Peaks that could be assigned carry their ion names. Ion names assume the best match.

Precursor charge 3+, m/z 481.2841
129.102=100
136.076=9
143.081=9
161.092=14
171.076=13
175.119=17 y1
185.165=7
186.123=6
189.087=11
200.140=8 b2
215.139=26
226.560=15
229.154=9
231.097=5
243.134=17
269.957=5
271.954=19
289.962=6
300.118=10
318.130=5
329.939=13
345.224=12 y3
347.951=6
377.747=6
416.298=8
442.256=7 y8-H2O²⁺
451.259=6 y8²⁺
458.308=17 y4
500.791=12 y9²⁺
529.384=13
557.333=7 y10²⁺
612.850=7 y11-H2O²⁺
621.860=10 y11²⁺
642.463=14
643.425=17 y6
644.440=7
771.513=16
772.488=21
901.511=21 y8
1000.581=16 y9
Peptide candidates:
#1 AKEIVEEGKIAVR (99%)
Modified residues: none
Formula: C63H112N18O20
Calculated monoisotopic mass: 1440.8300 Da
Precursor error: +0.3 ppm
Matched intensity: 29%
From protein: Ribosome-recycling factor (frr, A0ABX5QU71)
Residues: 116-128
Taxon: Fervidobacterium changbaicum
Observed mass: 1440.830 Da
Order not shown by the fragments: A1-K2, G8-K9, A11-V12

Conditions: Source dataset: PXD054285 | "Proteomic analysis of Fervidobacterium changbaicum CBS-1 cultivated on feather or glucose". Sampled organism(s): Fervidobacterium changbaicum. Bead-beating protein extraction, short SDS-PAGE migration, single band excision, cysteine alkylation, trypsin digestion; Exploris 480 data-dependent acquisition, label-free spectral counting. Sample details: strain: CBS-1; genome: CP026721. The protease used was trypsin. Analysis was carried out on Orbitrap Exploris 480.